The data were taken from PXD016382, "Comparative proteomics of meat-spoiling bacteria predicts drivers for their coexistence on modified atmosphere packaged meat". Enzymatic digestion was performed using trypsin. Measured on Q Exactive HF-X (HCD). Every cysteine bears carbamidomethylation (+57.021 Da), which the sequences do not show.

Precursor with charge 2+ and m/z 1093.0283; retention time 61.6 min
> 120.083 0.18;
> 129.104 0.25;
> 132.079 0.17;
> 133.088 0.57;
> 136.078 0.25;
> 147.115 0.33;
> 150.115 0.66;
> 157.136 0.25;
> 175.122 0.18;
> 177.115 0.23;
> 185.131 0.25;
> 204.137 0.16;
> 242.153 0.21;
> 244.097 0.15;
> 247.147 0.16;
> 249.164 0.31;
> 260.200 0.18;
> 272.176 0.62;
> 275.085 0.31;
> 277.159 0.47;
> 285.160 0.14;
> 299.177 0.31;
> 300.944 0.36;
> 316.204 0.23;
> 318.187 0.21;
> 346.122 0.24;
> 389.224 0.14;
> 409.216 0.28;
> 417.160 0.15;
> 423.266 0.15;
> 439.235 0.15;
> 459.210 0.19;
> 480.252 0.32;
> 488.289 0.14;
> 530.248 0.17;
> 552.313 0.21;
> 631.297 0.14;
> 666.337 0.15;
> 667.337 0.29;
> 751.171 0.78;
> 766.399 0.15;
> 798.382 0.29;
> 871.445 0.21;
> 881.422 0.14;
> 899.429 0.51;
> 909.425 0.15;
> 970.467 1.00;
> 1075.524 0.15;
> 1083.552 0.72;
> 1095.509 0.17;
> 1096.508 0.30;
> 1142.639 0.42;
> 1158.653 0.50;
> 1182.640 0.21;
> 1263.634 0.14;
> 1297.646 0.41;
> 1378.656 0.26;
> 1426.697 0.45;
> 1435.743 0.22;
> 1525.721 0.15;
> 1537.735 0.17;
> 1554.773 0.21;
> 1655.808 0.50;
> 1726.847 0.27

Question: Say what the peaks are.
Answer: y1 = 147.115 | y2 = 260.200 | y3 = 423.266 | y4 = 552.313 | y5 = 667.337 | y6 = 798.382 | y7 = 899.429 | y8 = 970.467 | y9 = 1083.552 | y11 = 1297.646 | y12 = 1426.697 | y13 = 1554.773 | y14 = 1655.808 | y15 = 1726.847 | b2 = 185.131 | b3 = 299.177 | b4 = 459.210 | b5 = 530.248 | b6 = 631.297 | y1-H2O = 129.104 | y7-H2O = 881.422 | y13-NH3 = 1537.735 | a2 = 157.136 | internal NCA = 346.122 | imm(Y) = 136.078

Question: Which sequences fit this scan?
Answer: AINCATQEDVIATMDEYLK, probability 0.99